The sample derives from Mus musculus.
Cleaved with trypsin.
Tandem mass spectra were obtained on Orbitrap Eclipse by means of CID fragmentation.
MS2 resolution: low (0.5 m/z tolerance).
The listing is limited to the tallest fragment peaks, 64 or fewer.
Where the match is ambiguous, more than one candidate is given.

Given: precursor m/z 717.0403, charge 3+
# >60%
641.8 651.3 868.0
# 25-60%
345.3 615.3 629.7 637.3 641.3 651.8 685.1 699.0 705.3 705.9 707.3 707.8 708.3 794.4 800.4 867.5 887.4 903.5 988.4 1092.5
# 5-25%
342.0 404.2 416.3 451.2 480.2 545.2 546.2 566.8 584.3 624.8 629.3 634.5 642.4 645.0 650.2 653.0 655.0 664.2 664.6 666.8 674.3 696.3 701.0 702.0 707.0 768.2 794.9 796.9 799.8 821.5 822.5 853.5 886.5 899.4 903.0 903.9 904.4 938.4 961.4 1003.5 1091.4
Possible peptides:
1. LNFSTPASTNIVSVCQAAGLR [90%]
PTMs: none | Elemental formula: C92H153N27O30S | Matched intensity: 18% | Bond coverage: 6 of 20 | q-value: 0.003 | Protein's organism: Mus musculus | Stretches of unproven order: L1-N2, F3-I11, V12-C15, Q16-A17, G19-L20
Ions assigned: 345.3 is y3, 416.3 is y4, 546.2 is b5-NH3, 615.3 is y6, 666.8 is b13++ or y13++, 768.2 is b15++, 800.4 is b8-H2O or y8-NH3, 867.5 is b17++, 886.5 is y9-H2O, 903.0 is b18++, 961.4 is y19++, 988.4 is b20++, 1003.5 is y10